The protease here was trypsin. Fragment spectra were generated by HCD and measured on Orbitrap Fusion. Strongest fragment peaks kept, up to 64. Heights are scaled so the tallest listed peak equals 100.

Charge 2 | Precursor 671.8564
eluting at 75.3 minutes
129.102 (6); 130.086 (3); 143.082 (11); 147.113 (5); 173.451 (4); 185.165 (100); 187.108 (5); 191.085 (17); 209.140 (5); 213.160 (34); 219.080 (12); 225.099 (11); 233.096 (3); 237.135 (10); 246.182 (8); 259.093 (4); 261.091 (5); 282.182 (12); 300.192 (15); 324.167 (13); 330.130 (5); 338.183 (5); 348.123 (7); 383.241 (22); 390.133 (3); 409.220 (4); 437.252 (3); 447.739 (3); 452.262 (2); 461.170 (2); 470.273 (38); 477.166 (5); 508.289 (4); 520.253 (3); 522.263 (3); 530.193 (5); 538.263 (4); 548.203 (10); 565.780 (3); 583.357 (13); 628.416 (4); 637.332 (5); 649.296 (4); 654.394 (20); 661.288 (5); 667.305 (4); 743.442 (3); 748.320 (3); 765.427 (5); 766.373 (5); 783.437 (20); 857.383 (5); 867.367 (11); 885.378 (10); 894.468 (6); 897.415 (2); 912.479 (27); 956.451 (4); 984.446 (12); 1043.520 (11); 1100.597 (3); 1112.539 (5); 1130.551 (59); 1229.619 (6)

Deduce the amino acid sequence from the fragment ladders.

The 2+ precursor ion, m/z 671.8564, has neutral mass 1341.698 Da.

y-ion series, C-terminus onward, starting at 19.018 (water plus a proton):
y1 147.113: +128.095 = K
y2 246.182: +99.069 = V
y3 383.241: +137.059 = H
y4 470.273: +87.032 = S
y5 583.357: +113.084 = L/I
y6 654.394: +71.037 = A
y7 783.437: +129.043 = E
y8 912.479: +129.042 = E
y9 1043.520: +131.041 = M
y10 1130.551: +87.031 = S
y11 1229.619: +99.068 = V
The whole peptide (MH+) lies 113.09 above the last y ion, matching L/I

Reading the b ions from the N-terminus, with a proton (1.007) as the start:
b2 213.160: +212.153 = a mass that would fit L/I + V
b3 300.192: +87.032 = S

This spectrum was matched to IVSMEEAISHVK, which has a computed mass of 1341.696 Da. The steps do not tell L from I, so the letters chosen there are not shown by the ladders.

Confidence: very strong
Identified fragments: 147.113 y1, 246.182 y2, 383.241 y3, 470.273 y4, 583.357 y5, 654.394 y6, 783.437 y7, 912.479 y8, 1043.520 y9, 522.263 y9^2, 1130.551 y10, 565.780 y10^2, 1229.619 y11, 213.160 b2, 300.192 b3, 129.102 y1-18, 130.086 y1-17, 452.262 y4-18, 765.427 y7-18, 894.468 y8-18, 447.739 y8-18^2, 1112.539 y10-18, 282.182 b3-18, 185.165 a2, 187.108 int. VS, 191.085 int. SM-28, 209.140 int. HV-28, 219.080 int. SM, 225.099 int. SH, 233.096 int. ME-28, 237.135 int. HV, 259.093 int. EE, 261.091 int. ME, 324.167 int. SHV, 330.130 int. EEA, 338.183 int. ISH, 348.123 int. SME, 390.133 int. MEE, 409.220 int. AISH, 437.252 int. ISHV, 461.170 int. MEEA, 477.166 int. SMEE